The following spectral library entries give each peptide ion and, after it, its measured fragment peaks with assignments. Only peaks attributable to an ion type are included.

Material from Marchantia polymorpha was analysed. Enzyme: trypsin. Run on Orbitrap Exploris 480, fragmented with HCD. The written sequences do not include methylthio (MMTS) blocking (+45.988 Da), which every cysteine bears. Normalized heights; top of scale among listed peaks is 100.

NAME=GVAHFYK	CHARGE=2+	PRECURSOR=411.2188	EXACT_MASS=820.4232
Product m/z;Relative intensity;label
120.081;3.7;imm. F
129.102;98.6;a2
130.086;18.9;y1-NH3
136.075;100.0;imm. Y
147.113;23.6;y1
157.097;15.4;b2
297.655;9.3;y4²⁺
310.175;5.8;y2
333.174;8.9;y5²⁺
356.171;23.3;int(AHF)
365.192;3.6;b4
457.243;14.3;y3
484.266;3.7;a5
512.260;3.4;b5
519.235;3.7;int(AHFY)
594.302;7.0;y4
665.340;15.9;y5
Est. probability: 0.95

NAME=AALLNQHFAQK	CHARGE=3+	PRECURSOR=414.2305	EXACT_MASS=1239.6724
Product m/z;Relative intensity;label
120.081;41.9;imm. F
129.102;100.0;y1-H2O
130.086;53.4;y1-NH3
143.081;99.0;b2
147.113;68.8;y1
256.164;13.0;b3
257.161;15.1;y2-H2O
258.145;25.4;y2-NH3
275.172;14.5;y2
341.219;8.5;int(LLN)
346.208;32.9;y3
371.190;9.8;y6-NH3²⁺
380.168;24.2;int(NQH)
428.208;13.1;y7-NH3²⁺
436.721;49.1;y7²⁺
484.230;11.2;int(QHFA)
484.750;13.4;y8-NH3²⁺
527.234;19.8;int(NQHF)
549.805;12.7;y9²⁺
630.335;61.4;y5
741.368;21.4;y6-NH3
758.393;21.9;y6
855.412;21.2;y7-NH3
872.435;83.4;y7
985.522;20.4;y8
Est. probability: 0.99

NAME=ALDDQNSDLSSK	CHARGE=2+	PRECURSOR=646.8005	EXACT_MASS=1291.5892
Product m/z;Relative intensity;label
129.102;8.9;y1-H2O
130.086;3.5;y1-NH3
147.113;8.6;y1
157.133;100.0;a2
185.055;2.4;int(SD-H2O)
185.128;32.6;b2
201.123;3.7;int(LS)
202.082;2.2;int(NS)
203.066;2.9;int(SD)
216.134;2.3;y2-H2O
229.118;6.2;int(LD)
231.061;5.5;int(DD)
234.144;10.7;y2
243.108;2.3;int(QN)
244.093;3.3;int(DQ)
300.155;8.5;b3
303.166;1.3;y3-H2O
317.108;1.7;int(NSD)
321.176;22.0;y3
344.144;2.8;int(LDD)
359.119;4.0;int(DDQ)
415.180;3.6;b4
416.249;1.3;y4-H2O
430.192;1.6;int(NSDL)
430.705;1.2;y8-H2O²⁺
431.201;1.3;y8-NH3²⁺
434.260;14.5;y4
445.166;1.4;int(DQNS)
472.203;1.1;int(LDDQ)
473.160;2.3;int(DDQN)
497.230;1.4;y9²⁺
525.228;1.2;b5-H2O
549.287;8.4;y5
611.287;1.2;y11²⁺
618.305;2.2;y6-H2O
636.318;16.4;y6
732.351;1.0;y7-H2O
733.334;3.5;y7-NH3
750.361;27.0;y7
860.408;3.3;y8-H2O
861.394;13.1;y8-NH3
878.420;10.0;y8
975.429;1.2;y9-H2O
976.422;5.5;y9-NH3
993.446;20.6;y9
1090.465;6.4;y10-H2O
1091.452;9.1;y10-NH3
1108.473;52.5;y10
1221.550;1.6;y11
Est. probability: 0.99

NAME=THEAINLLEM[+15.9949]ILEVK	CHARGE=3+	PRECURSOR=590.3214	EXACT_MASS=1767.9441
Product m/z;Relative intensity;label
129.102;9.3;y1-H2O
130.086;13.9;y1-NH3
147.113;24.2;y1
199.181;5.7;int(LL-CO)
200.140;2.9;int(IN-CO)
211.119;2.1;a2
215.138;4.4;int(LE-CO)
227.175;5.7;int(LL)
228.134;4.9;int(IN)
228.171;2.6;y2-H2O
233.132;5.0;int(M[+15.9949]I-CO)
239.114;25.8;b2
243.134;14.0;int(LE)
246.181;27.8;y2
259.074;7.0;int(EM[+15.9949]-H2O)
261.127;4.7;int(M[+15.9949]I)
267.108;2.0;int(HE)
277.085;11.2;int(EM[+15.9949])
320.135;2.1;int(HEA-H2O)
333.664;8.6;b6²⁺
338.145;2.2;int(HEA)
342.201;2.5;int(LEV)
350.146;1.9;b3-H2O
356.217;5.9;int(LLE)
357.213;16.5;y3-H2O
368.156;22.9;b3
372.158;8.8;int(LEM[+15.9949]-H2O)
374.211;4.0;int(M[+15.9949]IL)
375.224;13.3;y3
390.169;14.5;int(LEM[+15.9949])
390.206;9.4;b7²⁺
428.214;3.0;int(EAIN)
439.193;36.0;b4
446.748;2.5;b8²⁺
451.230;2.1;int(HEAI)
488.307;22.9;y4
503.252;10.2;int(LLEM[+15.9949])
511.269;3.9;b9²⁺
524.281;7.7;a5
534.264;2.6;b5-H2O
552.277;36.0;b5
584.787;2.6;b10²⁺
601.391;19.3;y5
638.324;6.4;a6
648.308;5.1;b6-H2O
649.298;3.9;b6-NH3
666.319;100.0;b6
684.429;12.8;y6-CH4SO
748.426;15.4;y6
751.409;8.4;a7
761.391;7.3;b7-H2O
779.403;63.3;b7
813.470;32.1;y7-CH4SO
859.458;8.1;y7-H2O
877.468;36.2;y7
892.486;6.7;b8
926.555;11.3;y8-CH4SO
990.557;10.3;y8
1021.527;5.6;b9
1168.567;4.1;b10
Est. probability: 0.99

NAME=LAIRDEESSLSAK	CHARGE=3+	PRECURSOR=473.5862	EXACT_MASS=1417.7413
Product m/z;Relative intensity;label
129.102;37.3;y1-H2O
130.086;21.8;y1-NH3
147.113;40.6;y1
157.133;51.5;a2
185.129;14.1;b2
200.139;14.3;y2-H2O
201.123;6.4;y2-NH3
218.150;28.0;y2
305.182;32.8;y3
385.220;4.0;int(IRD)
418.266;8.6;y4
505.298;12.7;y5
561.275;4.7;y10²⁺
561.779;6.2;y10²⁺ iso1
592.330;12.7;y6
608.811;8.5;y11-H2O²⁺
617.816;66.7;y11²⁺
644.332;9.5;y12-H2O²⁺
653.335;100.0;y12²⁺
670.390;5.4;a6
698.381;8.6;b6
721.375;5.1;y7
827.427;6.4;b7
965.441;4.9;y9
973.495;9.8;a9
1001.491;10.5;b9
Est. probability: 0.99

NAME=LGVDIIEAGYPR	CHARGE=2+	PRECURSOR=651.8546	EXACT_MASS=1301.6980
Product m/z;Relative intensity;label
129.102;7.2;int(GV-CO)
136.075;4.1;imm. Y
143.118;5.0;a2
157.097;3.9;int(GV)
171.112;21.5;b2
175.119;3.9;y1
187.108;1.4;int(VD-CO)
199.180;4.4;int(II-CO)
201.123;7.8;int(DI-CO)
215.102;4.4;int(VD)
215.139;2.0;int(IE-CO)
227.175;4.5;int(II)
229.118;6.5;int(DI)
243.133;2.9;int(IE)
255.145;16.7;y2-NH3
258.108;1.4;int(EAG)
270.181;7.4;b3
272.124;16.1;int(GVD)
272.171;13.8;y2
328.187;4.0;int(VDI)
342.202;4.2;int(DII)
367.195;2.2;b4-H2O
371.192;1.2;int(IEAG)
385.207;41.7;b4
435.234;4.3;y3
492.255;20.7;y4
498.292;9.0;b5
563.292;39.6;y5
674.324;4.8;y6-H2O
692.335;68.4;y6
805.419;100.0;y7
918.502;33.0;y8
1033.529;68.8;y9
1132.600;6.5;y10
1189.618;21.4;y11
Est. probability: 0.99